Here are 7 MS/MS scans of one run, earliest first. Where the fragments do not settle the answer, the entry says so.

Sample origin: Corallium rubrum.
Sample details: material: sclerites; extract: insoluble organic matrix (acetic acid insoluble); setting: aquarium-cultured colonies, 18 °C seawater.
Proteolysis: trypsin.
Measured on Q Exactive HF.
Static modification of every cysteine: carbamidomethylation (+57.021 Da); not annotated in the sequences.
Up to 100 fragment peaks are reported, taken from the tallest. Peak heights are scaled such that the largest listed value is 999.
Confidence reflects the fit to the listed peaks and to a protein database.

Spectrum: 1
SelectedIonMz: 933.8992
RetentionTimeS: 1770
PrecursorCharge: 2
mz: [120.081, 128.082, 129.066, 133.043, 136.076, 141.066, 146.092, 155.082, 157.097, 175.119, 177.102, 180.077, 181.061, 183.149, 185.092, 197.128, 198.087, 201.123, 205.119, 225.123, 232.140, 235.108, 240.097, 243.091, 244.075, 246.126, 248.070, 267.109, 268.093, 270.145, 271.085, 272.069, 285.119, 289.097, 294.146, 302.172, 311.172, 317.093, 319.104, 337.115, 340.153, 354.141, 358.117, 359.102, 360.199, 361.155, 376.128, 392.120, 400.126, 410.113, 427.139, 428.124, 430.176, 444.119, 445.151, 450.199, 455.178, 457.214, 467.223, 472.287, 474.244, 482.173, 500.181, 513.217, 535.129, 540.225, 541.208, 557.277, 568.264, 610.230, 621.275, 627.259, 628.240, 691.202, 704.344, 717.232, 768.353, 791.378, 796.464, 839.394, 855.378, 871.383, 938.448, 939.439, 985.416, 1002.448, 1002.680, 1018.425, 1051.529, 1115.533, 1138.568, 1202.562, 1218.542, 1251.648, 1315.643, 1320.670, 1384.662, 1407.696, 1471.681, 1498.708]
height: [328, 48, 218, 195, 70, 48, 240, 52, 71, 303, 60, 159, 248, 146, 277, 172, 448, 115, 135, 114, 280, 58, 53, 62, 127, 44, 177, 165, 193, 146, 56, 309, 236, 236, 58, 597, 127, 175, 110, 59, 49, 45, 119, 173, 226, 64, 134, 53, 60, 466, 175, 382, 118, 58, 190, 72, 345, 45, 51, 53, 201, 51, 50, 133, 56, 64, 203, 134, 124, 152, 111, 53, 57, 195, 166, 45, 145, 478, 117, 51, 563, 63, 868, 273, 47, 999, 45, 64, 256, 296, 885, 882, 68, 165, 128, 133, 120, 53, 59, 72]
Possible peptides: {"QCSCISIFSFM[Dioxidation]NQGR": "speculative, 35%", "anything else": "fair, 65%"}
Fragment assignments: 120.08 (imm F), 133.04 (imm C(cam)), 175.12 (y(1)), 232.14 (y(2)), 271.09 (b(2)-18), 272.07 (b(2)-17), 289.10 (b(2)), 358.12 (b(3)-18), 359.10 (b(3)-17), 360.20 (y(3)), 376.13 (b(3)), 457.21 (y(4)-17), 474.24 (y(4)), 871.38 (y(7)), 1018.43 (y(8)), 1218.54 (y(10))

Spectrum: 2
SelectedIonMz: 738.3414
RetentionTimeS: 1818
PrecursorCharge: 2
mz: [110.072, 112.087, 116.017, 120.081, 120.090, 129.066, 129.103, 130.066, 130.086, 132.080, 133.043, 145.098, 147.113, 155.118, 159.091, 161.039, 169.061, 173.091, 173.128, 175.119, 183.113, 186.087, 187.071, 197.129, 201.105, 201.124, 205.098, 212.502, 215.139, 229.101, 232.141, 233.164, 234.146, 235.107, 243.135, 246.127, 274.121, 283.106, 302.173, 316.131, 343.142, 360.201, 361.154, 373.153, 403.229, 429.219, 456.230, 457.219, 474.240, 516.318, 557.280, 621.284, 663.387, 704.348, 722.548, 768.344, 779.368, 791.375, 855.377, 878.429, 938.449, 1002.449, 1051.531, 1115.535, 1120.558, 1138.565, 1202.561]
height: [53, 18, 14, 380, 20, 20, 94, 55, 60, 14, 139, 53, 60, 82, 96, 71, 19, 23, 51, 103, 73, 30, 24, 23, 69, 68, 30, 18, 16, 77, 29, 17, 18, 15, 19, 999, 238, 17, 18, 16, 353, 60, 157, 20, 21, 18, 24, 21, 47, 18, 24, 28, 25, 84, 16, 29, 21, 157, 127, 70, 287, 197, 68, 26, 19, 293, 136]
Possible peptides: {"CISIFSFM[Oxidation]NQGR": "firm, 99%"}
Fragment assignments: 112.09 (imm R-17), 120.08 (imm F), 133.04 (a(1)), 173.13 (internal-IS-28), 175.12 (y(1)), 183.11 (internal-IS-18), 186.09 (internal-QG), 201.12 (internal-IS), 232.14 (y(2)), 235.11 (internal-FS), 246.13 (a(2)), 274.12 (b(2)), 343.14 (b(3)-18), 360.20 (y(3)), 361.15 (b(3)), 456.23 (b(4)-18), 457.22 (y(4)-17), 474.24 (b(4)), 557.28 (y(5)-64), 621.28 (y(5)), 704.35 (y(6)-64), 768.34 (y(6)), 855.38 (y(7)), 938.45 (y(8)-64), 1002.45 (b(8)), 1051.53 (y(9)-64), 1115.54 (y(9)), 1138.57 (y(10)-64), 1202.56 (y(10))

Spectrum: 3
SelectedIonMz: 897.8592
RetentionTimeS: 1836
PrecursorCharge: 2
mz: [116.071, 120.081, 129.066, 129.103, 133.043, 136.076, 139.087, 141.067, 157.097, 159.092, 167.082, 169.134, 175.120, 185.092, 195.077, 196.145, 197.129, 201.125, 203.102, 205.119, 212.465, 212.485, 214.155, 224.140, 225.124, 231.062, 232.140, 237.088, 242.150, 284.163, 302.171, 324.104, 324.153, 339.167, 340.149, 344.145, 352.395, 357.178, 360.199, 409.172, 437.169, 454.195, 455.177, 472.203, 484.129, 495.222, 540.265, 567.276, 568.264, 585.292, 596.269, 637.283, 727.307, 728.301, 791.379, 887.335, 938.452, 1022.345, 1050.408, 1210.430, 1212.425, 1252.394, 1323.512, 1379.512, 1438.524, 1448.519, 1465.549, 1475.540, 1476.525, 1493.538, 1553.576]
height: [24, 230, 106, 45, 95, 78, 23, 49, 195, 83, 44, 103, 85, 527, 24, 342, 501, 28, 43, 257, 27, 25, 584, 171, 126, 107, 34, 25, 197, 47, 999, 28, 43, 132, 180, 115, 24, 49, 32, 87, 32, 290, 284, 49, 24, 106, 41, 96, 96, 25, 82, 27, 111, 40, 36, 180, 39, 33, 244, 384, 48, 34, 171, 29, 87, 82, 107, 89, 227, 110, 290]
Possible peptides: no confident match

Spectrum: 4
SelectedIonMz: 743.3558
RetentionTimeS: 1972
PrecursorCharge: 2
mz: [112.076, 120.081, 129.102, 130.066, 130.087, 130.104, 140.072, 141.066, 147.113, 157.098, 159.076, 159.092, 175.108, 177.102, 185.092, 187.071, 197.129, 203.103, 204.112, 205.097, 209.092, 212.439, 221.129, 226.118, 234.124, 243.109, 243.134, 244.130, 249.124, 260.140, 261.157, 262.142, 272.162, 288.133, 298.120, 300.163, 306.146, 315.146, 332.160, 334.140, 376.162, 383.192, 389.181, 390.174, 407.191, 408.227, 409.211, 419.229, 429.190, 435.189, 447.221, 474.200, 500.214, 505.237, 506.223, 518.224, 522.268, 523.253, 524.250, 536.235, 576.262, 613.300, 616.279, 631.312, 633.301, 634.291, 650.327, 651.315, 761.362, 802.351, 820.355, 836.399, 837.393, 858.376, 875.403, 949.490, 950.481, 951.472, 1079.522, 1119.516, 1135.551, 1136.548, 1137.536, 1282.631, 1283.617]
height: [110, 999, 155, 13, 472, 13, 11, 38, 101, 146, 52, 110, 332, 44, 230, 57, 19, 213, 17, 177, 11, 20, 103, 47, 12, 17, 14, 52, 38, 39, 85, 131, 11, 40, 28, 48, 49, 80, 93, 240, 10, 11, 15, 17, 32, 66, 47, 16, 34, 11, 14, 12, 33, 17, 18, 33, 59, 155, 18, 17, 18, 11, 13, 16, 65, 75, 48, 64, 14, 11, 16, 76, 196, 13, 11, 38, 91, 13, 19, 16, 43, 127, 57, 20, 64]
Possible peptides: {"TTFGEIWQNFN[Deamidated]K": "tentative, 50%", "TTFGEIWQN[Deamidated]FNK": "tentative, 40%"}
The site of the modification is ambiguous.
Fragment assignments (best match): 120.08 (imm F), 129.10 (y(1)-18), 130.09 (y(1)-17), 130.10 (y(1)-18 13C), 147.11 (y(1)), 159.08 (internal-GE-28), 159.09 (imm W), 175.11 (a(2)), 177.10 (internal-FG-28), 185.09 (b(2)-18), 187.07 (internal-GE), 203.10 (b(2)), 205.10 (internal-FG), 221.13 (internal-TF-28), 243.11 (internal-QN), 243.13 (internal-EI), 244.13 (y(2)-18), 249.12 (internal-TF), 262.14 (y(2)), 306.15 (internal-TFG), 315.15 (internal-WQ), 332.16 (b(3)-18), 334.14 (internal-FGE), 389.18 (b(4)-18), 407.19 (b(4)), 409.21 (y(3)), 429.19 (internal-WQN), 435.19 (internal-TFGE), 506.22 (y(4)-17), 518.22 (b(5)-18), 523.25 (y(4)), 536.24 (b(5)), 576.26 (internal-WQNF), 631.31 (b(6)-18), 633.30 (y(10)-18(2+)), 634.29 (y(5)-17), 651.32 (y(5)), 820.36 (y(6)-17), 837.39 (y(6)), 950.48 (y(7)), 1079.52 (y(8)), 1119.52 (y(9)-17), 1136.55 (y(9)), 1283.62 (y(10))

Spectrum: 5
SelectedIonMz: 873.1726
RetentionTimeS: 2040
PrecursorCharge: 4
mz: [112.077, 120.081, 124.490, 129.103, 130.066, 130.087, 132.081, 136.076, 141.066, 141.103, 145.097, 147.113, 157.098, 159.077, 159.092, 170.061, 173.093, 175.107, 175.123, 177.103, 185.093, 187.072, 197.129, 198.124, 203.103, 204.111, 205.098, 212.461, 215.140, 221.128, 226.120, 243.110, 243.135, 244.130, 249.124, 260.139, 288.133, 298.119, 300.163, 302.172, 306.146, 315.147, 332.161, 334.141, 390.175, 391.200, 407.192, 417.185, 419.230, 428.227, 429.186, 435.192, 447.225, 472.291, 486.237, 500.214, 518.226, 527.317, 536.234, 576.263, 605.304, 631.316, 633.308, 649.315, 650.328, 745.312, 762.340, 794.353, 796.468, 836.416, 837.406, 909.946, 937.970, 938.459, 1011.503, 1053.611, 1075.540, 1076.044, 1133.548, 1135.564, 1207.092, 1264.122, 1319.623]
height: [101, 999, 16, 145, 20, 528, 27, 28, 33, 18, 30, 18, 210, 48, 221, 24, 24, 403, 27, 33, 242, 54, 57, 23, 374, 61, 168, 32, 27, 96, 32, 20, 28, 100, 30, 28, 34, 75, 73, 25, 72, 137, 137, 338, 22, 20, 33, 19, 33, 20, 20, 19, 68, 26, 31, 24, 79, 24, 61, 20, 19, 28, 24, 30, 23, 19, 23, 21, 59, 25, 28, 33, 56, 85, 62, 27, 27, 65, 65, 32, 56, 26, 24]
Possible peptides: {"TTFGEIWQNFN[Deamidated]KFGPTEYCN[Deamidated]TRPVQPISR": "fair, 80%", "anything else": "speculative, 20%"}
Fragment assignments: 120.08 (imm F), 136.08 (imm Y), 159.08 (internal-GE-28), 159.09 (imm W), 175.11 (a(2)), 177.10 (internal-FG-28), 185.09 (b(2)-18), 187.07 (internal-GE), 197.13 (internal-PV), 198.12 (internal-QP-28), 203.10 (b(2)), 205.10 (internal-FG), 215.14 (internal-EI-28), 221.13 (internal-TF-28), 226.12 (internal-QP), 243.11 (internal-QN), 243.14 (internal-EI), 244.13 (internal-N[Deamidated]K), 249.12 (internal-TF), 288.13 (internal-TFG-18), 306.15 (internal-TFG), 315.15 (internal-WQ), 332.16 (b(3)-18), 334.14 (internal-FGE), 390.18 (internal-QNF), 391.20 (internal-FN[Deamidated]K), 407.19 (b(4)), 428.23 (internal-IWQ), 429.19 (internal-WQN), 435.19 (internal-TFGE), 447.23 (internal-FGEI), 472.29 (y(4)), 486.24 (internal-GEIW), 518.23 (b(5)-18), 527.32 (y(9)(2+)), 536.23 (b(5)), 631.32 (b(6)-18), 649.32 (b(6)), 796.47 (y(7)), 909.95 (y(15)(2+)), 938.46 (y(16)(2+)), 1053.61 (y(9)), 1076.04 (y(18)(2+)), 1133.55 (y(19)(2+)), 1207.09 (y(20)(2+)), 1264.12 (y(21)(2+)), 1319.62 (y(22)-17(2+))

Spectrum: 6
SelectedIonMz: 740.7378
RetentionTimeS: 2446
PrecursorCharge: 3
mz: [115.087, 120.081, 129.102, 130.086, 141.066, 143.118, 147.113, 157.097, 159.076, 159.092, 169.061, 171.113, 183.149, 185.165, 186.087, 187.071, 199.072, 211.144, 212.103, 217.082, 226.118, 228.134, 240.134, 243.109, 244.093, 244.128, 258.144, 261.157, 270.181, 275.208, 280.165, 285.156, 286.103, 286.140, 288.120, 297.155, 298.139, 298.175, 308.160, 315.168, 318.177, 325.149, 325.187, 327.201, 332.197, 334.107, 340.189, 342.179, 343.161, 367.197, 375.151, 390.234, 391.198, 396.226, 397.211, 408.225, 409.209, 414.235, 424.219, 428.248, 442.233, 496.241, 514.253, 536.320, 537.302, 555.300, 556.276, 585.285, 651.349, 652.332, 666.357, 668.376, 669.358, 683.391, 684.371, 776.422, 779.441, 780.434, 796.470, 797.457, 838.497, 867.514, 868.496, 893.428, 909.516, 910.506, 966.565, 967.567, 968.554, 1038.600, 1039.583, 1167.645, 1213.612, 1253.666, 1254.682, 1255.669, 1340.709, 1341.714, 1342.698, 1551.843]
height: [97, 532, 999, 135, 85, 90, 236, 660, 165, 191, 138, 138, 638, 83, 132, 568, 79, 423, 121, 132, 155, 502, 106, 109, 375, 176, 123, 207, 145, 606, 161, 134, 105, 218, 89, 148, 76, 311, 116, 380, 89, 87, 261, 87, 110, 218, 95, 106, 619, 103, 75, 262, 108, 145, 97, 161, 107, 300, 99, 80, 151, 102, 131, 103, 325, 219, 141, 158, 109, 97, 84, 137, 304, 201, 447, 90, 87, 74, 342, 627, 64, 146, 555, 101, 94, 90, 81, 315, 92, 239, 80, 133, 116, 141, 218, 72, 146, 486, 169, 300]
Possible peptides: {"VGQ[Deamidated]GVINPLSSEAVALFFN[Deamidated]KK": "fair, 80%", "VGQGVIN[Deamidated]PLSSEAVALFFN[Deamidated]KK": "speculative, 10%"}
The site of the modification is ambiguous.
Fragment assignments (best match): 120.08 (imm F), 129.10 (a(2)), 130.09 (y(1)-17), 143.12 (internal-AV-28), 147.11 (y(1)), 157.10 (b(2)), 159.08 (internal-GQ[Deamidated]-28), 171.11 (internal-AV), 183.15 (internal-PL-28), 187.07 (internal-GQ[Deamidated]), 199.07 (internal-SE-18), 211.14 (internal-PL), 212.10 (internal-NP), 217.08 (internal-SE), 228.13 (internal-IN), 244.09 (internal-GQ[Deamidated]G), 244.13 (internal-N[Deamidated]K), 258.14 (a(3)), 270.18 (internal-GVI), 275.21 (y(2)), 280.17 (internal-PLS-18), 286.14 (b(3)), 288.12 (internal-SEA), 298.18 (internal-PLS), 315.17 (a(4)), 325.15 (b(4)-18), 325.19 (internal-INP), 327.20 (internal-VIN), 332.20 (internal-ALF), 343.16 (b(4)), 375.15 (internal-SSEA), 390.23 (y(3)), 391.20 (internal-FN[Deamidated]K), 414.24 (a(5)), 424.22 (b(5)-18), 442.23 (b(5)), 514.25 (internal-PLSSE), 537.30 (y(4)), 585.29 (internal-PLSSEA), 651.35 (b(7)-18), 652.33 (b(7)-17), 669.36 (b(7)), 684.37 (y(5)), 776.42 (y(14)(2+)), 780.43 (y(6)-17), 797.46 (y(6)), 868.50 (y(7)), 967.57 (y(8)), 1038.60 (y(9)), 1167.65 (y(10)), 1254.68 (y(11)), 1341.71 (y(12)), 1551.84 (y(14))

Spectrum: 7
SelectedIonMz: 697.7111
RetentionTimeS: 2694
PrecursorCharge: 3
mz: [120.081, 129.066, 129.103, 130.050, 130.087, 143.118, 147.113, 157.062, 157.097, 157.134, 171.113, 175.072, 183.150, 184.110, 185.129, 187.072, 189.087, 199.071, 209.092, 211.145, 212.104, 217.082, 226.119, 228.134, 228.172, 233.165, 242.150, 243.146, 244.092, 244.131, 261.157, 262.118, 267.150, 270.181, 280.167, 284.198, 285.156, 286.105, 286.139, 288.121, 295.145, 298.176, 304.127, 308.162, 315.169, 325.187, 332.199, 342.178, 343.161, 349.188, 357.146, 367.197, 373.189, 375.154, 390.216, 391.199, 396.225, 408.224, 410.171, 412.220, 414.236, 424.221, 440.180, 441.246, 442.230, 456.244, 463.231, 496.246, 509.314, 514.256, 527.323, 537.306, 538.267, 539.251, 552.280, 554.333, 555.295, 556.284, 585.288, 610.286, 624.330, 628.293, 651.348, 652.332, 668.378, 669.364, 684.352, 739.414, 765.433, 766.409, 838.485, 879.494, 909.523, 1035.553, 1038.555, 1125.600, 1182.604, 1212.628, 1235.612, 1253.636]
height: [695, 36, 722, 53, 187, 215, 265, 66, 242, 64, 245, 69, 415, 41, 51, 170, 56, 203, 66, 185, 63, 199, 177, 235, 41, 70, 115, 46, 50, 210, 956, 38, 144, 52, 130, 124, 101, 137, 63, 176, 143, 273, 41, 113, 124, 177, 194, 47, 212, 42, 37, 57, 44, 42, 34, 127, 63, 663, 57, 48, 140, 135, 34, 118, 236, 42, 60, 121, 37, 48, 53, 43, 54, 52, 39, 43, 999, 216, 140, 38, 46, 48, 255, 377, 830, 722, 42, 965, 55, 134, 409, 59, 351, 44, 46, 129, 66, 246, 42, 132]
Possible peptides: {"VGQGVIN[Deamidated]PLSSEAVALFFNK": "fair, 80%", "VGQ[Deamidated]GVINPLSSEAVALFFNK": "speculative, 15%"}
The site of the modification is ambiguous.
Fragment assignments (best match): 120.08 (imm F), 129.10 (a(2)), 130.09 (y(1)-17), 143.12 (internal-AV-28), 147.11 (y(1)), 157.06 (internal-SS-18), 157.10 (b(2)), 157.13 (internal-AL-28), 171.11 (internal-AV), 175.07 (internal-SS), 183.15 (internal-PL-28), 185.13 (internal-AL), 189.09 (internal-SE-28), 199.07 (internal-SE-18), 211.15 (internal-PL), 217.08 (internal-SE), 242.15 (internal-AVA), 243.15 (y(2)-18), 244.13 (y(2)-17), 261.16 (y(2)), 262.12 (internal-FN), 267.15 (b(3)-18), 270.18 (internal-GVI), 280.17 (internal-PLS-18), 284.20 (internal-VAL), 285.16 (b(3)), 288.12 (internal-SEA), 295.15 (internal-FF), 298.18 (internal-PLS), 332.20 (internal-ALF), 342.18 (b(4)), 375.15 (internal-SSEA), 390.22 (y(3)-18), 391.20 (y(3)-17), 408.22 (y(3)), 424.22 (b(5)-17), 441.25 (b(5)), 537.31 (b(6)-17), 538.27 (y(4)-17), 554.33 (b(6)), 555.30 (y(4)), 585.29 (internal-PLSSEA), 651.35 (b(7)-18), 652.33 (b(7)-17), 668.38 (y(5)), 669.36 (b(7)), 739.41 (y(6)), 766.41 (b(8)), 838.49 (y(7)), 879.49 (b(9)), 909.52 (y(8)), 1035.55 (b(11)-18), 1038.56 (y(9)), 1125.60 (y(10)), 1182.60 (b(12)), 1212.63 (y(11)), 1253.64 (b(13))